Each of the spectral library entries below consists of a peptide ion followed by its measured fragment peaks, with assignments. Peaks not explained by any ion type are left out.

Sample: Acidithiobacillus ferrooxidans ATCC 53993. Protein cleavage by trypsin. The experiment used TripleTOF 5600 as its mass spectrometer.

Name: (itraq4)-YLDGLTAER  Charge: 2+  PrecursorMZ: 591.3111
[136.076, 7.7] = imm(Y)
[145.110, 21.9] = intact tag
[175.120, 25.8] = y1
[280.175, 11.3] = a1
[286.137, 8.1] = int(LDG)
[287.134, 7.7] = y2-NH3
[304.164, 6.6] = y2
[308.172, 29.4] = b1
[375.198, 8.7] = y3
[421.251, 9.7] = b2
[476.249, 10.1] = y4
[536.287, 28.6] = b3
[593.300, 17.9] = b4
[629.319, 7.0] = y6-NH3
[646.346, 100.0] = y6
[678.394, 13.3] = a5
[706.395, 12.7] = b5
[744.352, 10.3] = y7-NH3
[761.378, 44.4] = y7
[789.425, 8.2] = b6-H2O
[874.456, 65.1] = y8
[1181.620, 81.0] = parent
Certainty: 99%

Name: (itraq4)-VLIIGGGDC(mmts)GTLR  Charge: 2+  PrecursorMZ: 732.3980
[145.110, 46.3] = intact tag
[175.120, 36.1] = y1
[244.177, 52.8] = b1
[357.261, 74.5] = b2
[470.349, 42.9] = b3
[595.273, 51.1] = y5
[824.353, 23.7] = y8
[881.363, 82.4] = y9
[994.449, 100.0] = y10
[1107.542, 53.4] = y11
[1220.615, 80.7] = y12
Certainty: 99%

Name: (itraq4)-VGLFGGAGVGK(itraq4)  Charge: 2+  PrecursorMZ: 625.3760
[145.108, 33.5] = intact tag
[216.186, 11.7] = a1
[244.175, 14.8] = b1
[274.188, 5.8] = y1-NH3
[291.216, 24.2] = y1
[301.199, 21.3] = b2
[348.237, 60.9] = y2
[386.286, 60.2] = a3
[414.282, 49.9] = b3
[447.307, 14.7] = y3
[504.326, 36.9] = y4
[533.354, 17.0] = a4
[561.351, 18.3] = b4
[575.362, 17.5] = y5
[618.362, 14.6] = b5
[632.387, 26.3] = y6
[675.388, 10.6] = b6
[689.400, 78.9] = y7
[718.433, 5.8] = a7
[746.419, 7.7] = b7
[803.453, 14.3] = b8
[836.472, 62.5] = y8
[874.530, 6.2] = a9
[902.519, 6.4] = b9
[959.542, 4.9] = b10
[1006.584, 47.6] = y10
[1249.747, 100.0] = parent
Certainty: 99%

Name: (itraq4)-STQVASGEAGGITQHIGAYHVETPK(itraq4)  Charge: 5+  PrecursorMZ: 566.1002
[102.056, 12.8] = imm(E)
[110.072, 51.7] = imm(H)
[136.077, 16.4] = imm(Y)
[145.110, 19.2] = intact tag
[204.147, 10.9] = a1
[232.145, 25.6] = b1
[291.218, 50.0] = y1
[333.194, 17.5] = b2
[350.217, 39.9] = y5-H2O^2
[367.175, 13.2] = int(TQH)
[388.267, 100.0] = y2
[433.252, 22.4] = a3
[443.235, 19.9] = b3-H2O
[461.249, 92.9] = b3
[480.253, 11.8] = int(ITQH)
[489.314, 18.5] = y3
[542.282, 11.6] = y13^3
[543.285, 14.2] = b4-NH3
[560.316, 54.2] = b4
[600.344, 20.2] = y4-H2O
[618.356, 20.9] = y4
[631.361, 15.2] = b5
[717.422, 22.3] = y5
[854.478, 11.5] = y6
Certainty: 99%

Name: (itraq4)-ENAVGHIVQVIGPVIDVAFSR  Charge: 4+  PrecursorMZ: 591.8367
[110.071, 19.2] = imm(H)
[120.079, 9.0] = imm(F)
[175.119, 8.4] = y1
[215.101, 8.0] = int(DV)
[245.125, 14.4] = y2-NH3
[286.139, 7.7] = int(DVA)
[388.200, 13.1] = b2
[392.196, 10.6] = y3-NH3
[409.221, 14.8] = y3
[431.231, 14.4] = a3
[459.228, 37.0] = b3
[480.257, 35.4] = y4
[558.301, 27.3] = b4
[579.320, 43.2] = y5
[615.318, 100.0] = b5
[694.355, 58.9] = y6
[724.383, 53.5] = a6
[752.381, 52.1] = b6
[807.438, 31.8] = y7
[865.469, 15.4] = b7
[906.507, 9.4] = y8
[964.537, 26.4] = b8
[1060.578, 7.8] = y10
[1064.601, 7.1] = a9
[1092.589, 50.2] = b9
[1163.668, 7.4] = a10
[1191.661, 21.0] = b10
Certainty: 99%